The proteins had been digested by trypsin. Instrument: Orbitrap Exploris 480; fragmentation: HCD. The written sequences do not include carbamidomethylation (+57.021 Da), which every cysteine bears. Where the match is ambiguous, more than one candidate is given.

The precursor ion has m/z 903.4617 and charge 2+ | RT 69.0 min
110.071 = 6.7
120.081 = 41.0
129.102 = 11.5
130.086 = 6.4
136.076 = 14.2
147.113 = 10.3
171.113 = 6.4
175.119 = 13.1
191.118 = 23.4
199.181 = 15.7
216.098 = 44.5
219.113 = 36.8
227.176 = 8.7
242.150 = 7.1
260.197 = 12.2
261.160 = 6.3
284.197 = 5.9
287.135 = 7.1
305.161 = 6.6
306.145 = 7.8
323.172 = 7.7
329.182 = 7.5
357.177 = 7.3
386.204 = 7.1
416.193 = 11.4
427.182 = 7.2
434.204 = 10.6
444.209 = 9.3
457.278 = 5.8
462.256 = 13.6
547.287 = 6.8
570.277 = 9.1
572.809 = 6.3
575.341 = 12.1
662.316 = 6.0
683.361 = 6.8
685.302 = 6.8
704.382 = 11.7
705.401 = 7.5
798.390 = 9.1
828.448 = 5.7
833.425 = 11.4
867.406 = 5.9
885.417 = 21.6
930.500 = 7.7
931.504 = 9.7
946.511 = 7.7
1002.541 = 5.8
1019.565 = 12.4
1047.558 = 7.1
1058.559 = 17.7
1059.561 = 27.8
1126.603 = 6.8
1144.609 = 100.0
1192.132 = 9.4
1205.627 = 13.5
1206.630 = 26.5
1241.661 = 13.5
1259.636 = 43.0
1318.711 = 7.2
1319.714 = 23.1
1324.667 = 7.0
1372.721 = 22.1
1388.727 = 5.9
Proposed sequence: FASQLDPTLEELSDIK [0.99]
Modified residues: none; Molecular formula: C80H128N18O29; Calculated monoisotopic mass: 1804.9095 Da; Error: -0.3 ppm; Bonds covered: 13 of 15; Precursor neutral mass: 1804.909 Da; Cleavage: one end was not made by the enzyme
Annotation:
110.071 = 6.7 (unknown)
120.081 = 41.0 (immonium F)
129.102 = 11.5 (y1-H2O)
130.086 = 6.4 (y1-NH3)
136.076 = 14.2 (unknown)
147.113 = 10.3 (y1)
171.113 = 6.4 (unknown)
175.119 = 13.1 (unknown)
191.118 = 23.4 (a2)
199.181 = 15.7 (unknown)
216.098 = 44.5 (internal SQ)
219.113 = 36.8 (b2)
227.176 = 8.7 (unknown)
242.150 = 7.1 (internal QL)
260.197 = 12.2 (y2)
261.160 = 6.3 (unknown)
284.197 = 5.9 (unknown)
287.135 = 7.1 (internal ASQ)
305.161 = 6.6 (unknown)
306.145 = 7.8 (b3)
323.172 = 7.7 (unknown)
329.182 = 7.5 (internal SQL)
357.177 = 7.3 (internal QLD)
386.204 = 7.1 (unknown)
416.193 = 11.4 (b4-H2O)
427.182 = 7.2 (unknown)
434.204 = 10.6 (b4)
444.209 = 9.3 (internal SQLD)
457.278 = 5.8 (unknown)
462.256 = 13.6 (y4)
547.287 = 6.8 (b5)
570.277 = 9.1 (internal PTLEE)
572.809 = 6.3 (y10^2+)
575.341 = 12.1 (y5)
662.316 = 6.0 (b6)
683.361 = 6.8 (internal PTLEEL)
685.302 = 6.8 (unknown)
704.382 = 11.7 (y6)
705.401 = 7.5 (unknown)
798.390 = 9.1 (unknown)
828.448 = 5.7 (unknown)
833.425 = 11.4 (y7)
867.406 = 5.9 (unknown)
885.417 = 21.6 (unknown)
930.500 = 7.7 (unknown)
931.504 = 9.7 (unknown)
946.511 = 7.7 (y8)
1002.541 = 5.8 (unknown)
1019.565 = 12.4 (unknown)
1047.558 = 7.1 (y9)
1058.559 = 17.7 (unknown)
1059.561 = 27.8 (unknown)
1126.603 = 6.8 (y10-H2O)
1144.609 = 100.0 (y10)
1192.132 = 9.4 (unknown)
1205.627 = 13.5 (unknown)
1206.630 = 26.5 (unknown)
1241.661 = 13.5 (unknown)
1259.636 = 43.0 (y11)
1318.711 = 7.2 (unknown)
1319.714 = 23.1 (unknown)
1324.667 = 7.0 (unknown)
1372.721 = 22.1 (y12)
1388.727 = 5.9 (unknown)